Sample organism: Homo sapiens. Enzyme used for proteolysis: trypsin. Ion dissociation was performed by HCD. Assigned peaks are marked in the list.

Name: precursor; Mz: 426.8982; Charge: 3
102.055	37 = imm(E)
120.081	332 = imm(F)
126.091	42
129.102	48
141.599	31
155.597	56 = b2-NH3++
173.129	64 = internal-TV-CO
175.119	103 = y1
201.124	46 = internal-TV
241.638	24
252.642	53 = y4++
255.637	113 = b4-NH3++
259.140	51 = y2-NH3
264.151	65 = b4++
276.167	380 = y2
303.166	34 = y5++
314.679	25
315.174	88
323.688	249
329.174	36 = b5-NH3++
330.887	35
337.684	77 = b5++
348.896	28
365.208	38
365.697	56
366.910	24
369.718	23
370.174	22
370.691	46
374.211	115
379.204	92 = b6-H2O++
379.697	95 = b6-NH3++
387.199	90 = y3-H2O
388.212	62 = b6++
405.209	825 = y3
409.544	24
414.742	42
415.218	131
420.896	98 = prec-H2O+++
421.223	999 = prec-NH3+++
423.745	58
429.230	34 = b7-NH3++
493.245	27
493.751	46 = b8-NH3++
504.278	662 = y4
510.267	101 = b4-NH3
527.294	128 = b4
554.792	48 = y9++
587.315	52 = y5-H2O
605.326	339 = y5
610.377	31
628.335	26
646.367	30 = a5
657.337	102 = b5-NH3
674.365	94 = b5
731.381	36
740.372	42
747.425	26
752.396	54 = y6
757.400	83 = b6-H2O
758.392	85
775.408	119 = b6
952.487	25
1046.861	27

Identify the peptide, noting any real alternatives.
[+42.0106]-KRAEFTVETR
Est. probability: 0.99

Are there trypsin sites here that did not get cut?
The peptide has 2, after K1 and R2.

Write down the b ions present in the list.
b4, b5 and b6.

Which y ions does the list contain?
y1, y2, y3, y4, y5, y6 and y9.

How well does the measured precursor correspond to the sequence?
The deviation from the calculated m/z of 426.8982 is 0.0 ppm.